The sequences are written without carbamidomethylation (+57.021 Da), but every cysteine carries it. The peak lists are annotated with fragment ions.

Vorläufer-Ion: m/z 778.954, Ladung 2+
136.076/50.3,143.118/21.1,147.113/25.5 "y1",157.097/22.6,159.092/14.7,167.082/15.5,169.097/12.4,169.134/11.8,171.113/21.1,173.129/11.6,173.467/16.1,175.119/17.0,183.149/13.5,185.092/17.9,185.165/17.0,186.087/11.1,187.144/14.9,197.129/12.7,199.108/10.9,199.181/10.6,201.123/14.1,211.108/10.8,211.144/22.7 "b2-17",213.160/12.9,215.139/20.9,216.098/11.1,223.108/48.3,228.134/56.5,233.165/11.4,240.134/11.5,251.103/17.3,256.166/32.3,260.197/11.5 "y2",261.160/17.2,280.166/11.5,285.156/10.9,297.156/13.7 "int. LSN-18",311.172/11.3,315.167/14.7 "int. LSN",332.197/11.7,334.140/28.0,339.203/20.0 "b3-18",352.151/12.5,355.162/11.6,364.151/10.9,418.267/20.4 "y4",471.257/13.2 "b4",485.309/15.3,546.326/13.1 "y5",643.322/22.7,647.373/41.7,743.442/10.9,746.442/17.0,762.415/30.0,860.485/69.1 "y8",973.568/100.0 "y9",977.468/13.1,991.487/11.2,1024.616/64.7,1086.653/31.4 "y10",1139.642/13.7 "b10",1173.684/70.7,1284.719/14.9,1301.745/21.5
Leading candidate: KVENLLLSNQGTIK (0.99)
Chemical formula: C68H121N19O22 | Observed mass: 1555.893 Da

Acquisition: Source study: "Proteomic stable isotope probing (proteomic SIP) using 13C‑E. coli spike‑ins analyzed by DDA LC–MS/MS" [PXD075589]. Protease used: trypsin. MS instrument: Orbitrap Fusion | fragmentation: HCD.